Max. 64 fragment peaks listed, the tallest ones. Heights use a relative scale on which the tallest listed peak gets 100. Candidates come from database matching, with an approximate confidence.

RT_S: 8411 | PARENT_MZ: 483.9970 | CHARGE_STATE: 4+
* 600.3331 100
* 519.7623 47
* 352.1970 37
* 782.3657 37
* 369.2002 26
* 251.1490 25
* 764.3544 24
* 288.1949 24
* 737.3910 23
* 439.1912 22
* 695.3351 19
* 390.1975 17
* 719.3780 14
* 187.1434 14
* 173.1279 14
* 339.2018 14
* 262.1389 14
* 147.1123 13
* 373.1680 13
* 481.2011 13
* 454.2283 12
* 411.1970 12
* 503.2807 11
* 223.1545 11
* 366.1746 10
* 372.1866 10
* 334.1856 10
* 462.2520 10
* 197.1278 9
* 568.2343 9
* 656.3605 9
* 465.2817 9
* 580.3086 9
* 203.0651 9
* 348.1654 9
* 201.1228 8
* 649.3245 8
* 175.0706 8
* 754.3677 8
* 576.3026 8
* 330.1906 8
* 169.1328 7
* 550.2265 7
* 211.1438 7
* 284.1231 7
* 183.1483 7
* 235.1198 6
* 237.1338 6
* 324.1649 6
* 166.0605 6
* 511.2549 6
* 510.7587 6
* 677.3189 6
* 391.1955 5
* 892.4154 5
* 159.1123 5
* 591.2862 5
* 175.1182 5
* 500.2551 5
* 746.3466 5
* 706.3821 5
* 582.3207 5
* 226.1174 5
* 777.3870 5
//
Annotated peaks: 147.1123 = y1; 262.1389 = y2; 390.1975 = y3; 503.2807 = y4; 600.3331 = y5; 737.3910 = y6; 369.2002 = y6^2; 462.2520 = y8^2; 519.7623 = y9^2; 576.3026 = y10^2; 352.1970 = b3; 465.2817 = b4; 580.3086 = b5; 695.3351 = b6; 782.3657 = b7; 372.1866 = y3-18; 373.1680 = y3-17; 582.3207 = y5-18; 719.3780 = y6-18; 510.7587 = y9-18^2; 511.2549 = y9-17^2; 197.1278 = b2-18; 334.1856 = b3-18; 677.3189 = b6-18; 764.3544 = b7-18; 187.1434 = a2; 754.3677 = a7; 173.1279 = int. SI-28; 175.0706 = int. DS-28; 183.1483 = int. PI-28; 201.1228 = int. SI; 203.0651 = int. DS; 211.1438 = int. PI; 223.1545 = int. LH-28; 235.1198 = int. HP; 237.1338 = int. VH; 251.1490 = int. LH; 324.1649 = int. SVH; 339.2018 = int. PIQ; 366.1746 = int. HLD; 439.1912 = int. DSVH; 454.2283 = int. PIQD; 481.2011 = int. HLDD
Peptide: TLHLDDSIDSVHPIQDK
Confidence in the match: almost certain, 99%
Alternative assignments: n/a
Modifications: none; Molecular formula: C83H133N23O30; Monoisotopic mass: 1931.9589 Da; Mass error: +0.0 ppm; Share of listed intensity explained: 81%; Cleavages seen: 13 of 16; Organism: Danio rerio; Precursor neutral mass: 1931.959 Da; Residues whose order the peaks leave open: T1-H3, S10-V11

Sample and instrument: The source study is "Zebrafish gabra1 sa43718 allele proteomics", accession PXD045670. Sample species: Danio rerio. Recorded for this sample: material: whole brain homogenate. Proteolysis: trypsin. Measurements were performed with Q Exactive as the instrument.